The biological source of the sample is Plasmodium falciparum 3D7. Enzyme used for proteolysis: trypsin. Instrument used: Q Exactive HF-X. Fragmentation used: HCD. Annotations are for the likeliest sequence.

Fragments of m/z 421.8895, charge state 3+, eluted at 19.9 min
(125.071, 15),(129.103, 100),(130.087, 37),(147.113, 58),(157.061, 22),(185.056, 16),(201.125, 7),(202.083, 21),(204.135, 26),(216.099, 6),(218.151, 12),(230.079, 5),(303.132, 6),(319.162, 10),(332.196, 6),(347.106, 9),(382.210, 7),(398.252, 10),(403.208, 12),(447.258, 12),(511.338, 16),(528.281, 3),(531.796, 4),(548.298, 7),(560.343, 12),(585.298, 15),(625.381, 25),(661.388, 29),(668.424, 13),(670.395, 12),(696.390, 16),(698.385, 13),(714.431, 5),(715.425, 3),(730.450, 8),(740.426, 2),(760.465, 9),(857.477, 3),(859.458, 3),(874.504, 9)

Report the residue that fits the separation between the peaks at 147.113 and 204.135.
The separation is 57.022, consistent with glycine (G) at residue mass 57.021.

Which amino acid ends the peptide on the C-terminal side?
Lysine, i.e. K.

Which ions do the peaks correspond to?
| m/z | ion |
|---|---|
| 147.113 | y1 +K |
| 204.135 | y2 +G |
| 319.162 | y3 +D |
| 447.258 | y4 +K |
| 560.343 | y5 +L |
| 661.388 | y6 +T |
| 760.465 | y7 +V |
| 874.504 | y8 +N |
| 531.796 | y10^2 +ST |
| 202.083 | b2 +SN |
| 129.103 | y1-18 |
| 130.087 | y1-17 |
| 857.477 | y8-17 |
| 185.056 | b2-17 |
| 201.125 | internal VT |
| 216.099 | internal TN |
| 303.132 | internal NST |

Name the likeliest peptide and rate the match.
SNSTNVTLKDGK [almost certain]

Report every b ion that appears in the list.
b2.

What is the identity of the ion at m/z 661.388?
m/z 661.388 represents y6, namely the last 6 residues (TLKDGK), charge 1+.

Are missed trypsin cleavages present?
Missed after K9; count 1.